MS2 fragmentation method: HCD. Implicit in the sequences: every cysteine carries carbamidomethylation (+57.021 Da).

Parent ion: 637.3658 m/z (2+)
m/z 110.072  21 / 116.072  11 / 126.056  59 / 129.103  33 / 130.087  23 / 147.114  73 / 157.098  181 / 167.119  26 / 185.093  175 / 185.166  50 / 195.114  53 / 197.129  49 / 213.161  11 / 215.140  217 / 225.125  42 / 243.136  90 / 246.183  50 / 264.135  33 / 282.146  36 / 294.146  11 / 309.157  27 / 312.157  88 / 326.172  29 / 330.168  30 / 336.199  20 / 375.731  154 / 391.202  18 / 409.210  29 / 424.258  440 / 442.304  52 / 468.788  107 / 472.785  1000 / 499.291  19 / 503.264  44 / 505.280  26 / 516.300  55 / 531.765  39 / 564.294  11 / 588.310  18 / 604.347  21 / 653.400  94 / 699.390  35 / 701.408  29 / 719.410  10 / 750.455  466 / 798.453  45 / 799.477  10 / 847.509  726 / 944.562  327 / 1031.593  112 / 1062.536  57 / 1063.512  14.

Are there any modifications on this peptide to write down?
No reportable modification.

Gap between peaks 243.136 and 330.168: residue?
The gap equals 87.032 and corresponds to serine (S), which has a residue mass of 87.032.

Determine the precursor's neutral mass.
A neutral mass of 1272.717 Da follows from (m/z − 1.00728) × 2.

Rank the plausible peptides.
- EISPPPPNPVVK (secure)

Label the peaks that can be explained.
147.11 → y1
246.18 → y2
442.30 → y4
653.40 → y6
750.46 → y7
375.73 → y7^2+
847.51 → y8
424.26 → y8^2+
944.56 → y9
472.79 → y9^2+
1031.59 → y10
516.30 → y10^2+
243.14 → b2
330.17 → b3
129.10 → y1-H2O
130.09 → y1-NH3
225.13 → b2-H2O
312.16 → b3-H2O
409.21 → b4-H2O
215.14 → a2
157.10 → internal SP-CO
167.12 → internal PP-CO
185.09 → internal SP
195.11 → internal PP
197.13 → internal PV
264.14 → internal SPP-H2O
282.15 → internal SPP
309.16 → internal PPN
503.26 → internal PPPPN
505.28 → internal PPNPV
604.35 → internal PPNPVV

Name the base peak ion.
Identity of m/z 472.785: y9^2+ - the last 9 residues (PPPPNPVVK), charge 2+.

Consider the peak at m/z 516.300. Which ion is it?
m/z 516.300, ion y10^2+, the last 10 residues (SPPPPNPVVK), charge 2+.

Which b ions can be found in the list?
b2 and b3.

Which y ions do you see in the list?
y1, y2, y4, y6, y7, y8, y9 and y10.